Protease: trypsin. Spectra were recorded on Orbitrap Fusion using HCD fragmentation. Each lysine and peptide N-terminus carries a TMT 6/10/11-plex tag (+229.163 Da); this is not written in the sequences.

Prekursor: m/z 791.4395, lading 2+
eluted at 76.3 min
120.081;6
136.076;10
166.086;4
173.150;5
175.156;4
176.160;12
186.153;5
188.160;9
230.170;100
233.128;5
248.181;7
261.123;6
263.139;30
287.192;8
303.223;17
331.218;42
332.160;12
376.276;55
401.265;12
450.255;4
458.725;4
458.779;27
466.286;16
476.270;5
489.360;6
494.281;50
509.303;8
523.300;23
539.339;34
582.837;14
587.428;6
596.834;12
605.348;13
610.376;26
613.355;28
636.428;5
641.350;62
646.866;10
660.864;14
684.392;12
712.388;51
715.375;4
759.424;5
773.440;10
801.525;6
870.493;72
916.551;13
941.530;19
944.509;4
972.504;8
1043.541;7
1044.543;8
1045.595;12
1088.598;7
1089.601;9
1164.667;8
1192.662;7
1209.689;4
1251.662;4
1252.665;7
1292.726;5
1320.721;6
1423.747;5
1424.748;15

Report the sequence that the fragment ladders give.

Neutral mass 1580.864 Da (precursor m/z 791.4395, 2+).

The y series is read from the C-terminus and starts from water plus a proton (19.018):
y1 376.276: +357.258 = K(+229.16)
y2 539.339: +163.063 = Y
y3 610.376: +71.037 = A
y4 773.440: +163.064 = Y
y5 870.493: +97.053 = P
y6 941.530: +71.037 = A
y7 1088.598: +147.068 = F
y8 1251.662: +163.064 = Y
Delta (MH+ - last y): 330.21 = T with the terminal +229.16

Take a proton (1.007) as the start and read the b series from the N-terminus:
b1 331.218: +330.211 = T with the terminal +229.16
b2 494.281: +163.063 = Y
b3 641.350: +147.069 = F
b4 712.388: +71.038 = A
b6 972.504: +260.116 = a gap consistent with L/I + M(+15.99), or P + Y
b7 1043.541: +71.037 = A
Last b -> MH+ - H2O (whole peptide): 520.32 = a gap consistent with K(+229.16) + Y

Record: peptide TYFAPYAYK, matched; mass 1580.864 Da, calculated.

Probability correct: 0.99
Peak identities: 376.276 y_1 | 539.339 y_2 | 610.376 y_3 | 773.440 y_4 | 870.493 y_5 | 941.530 y_6 | 1088.598 y_7 | 1251.662 y_8 | 331.218 b_1 | 494.281 b_2 | 641.350 b_3 | 712.388 b_4 | 972.504 b_6 | 1043.541 b_7 | 476.270 b_2-H2O | 303.223 a_1 | 466.286 a_2 | 613.355 a_3 | 684.392 a_4 | 944.509 a_6 | 233.128 internal PY-CO | 261.123 internal PY | 332.160 internal APY | 120.081 Imm-F | 136.076 Imm-Y | 230.170 whole tag | 1044.543 b_7 isotope | 1089.601 y_7 isotope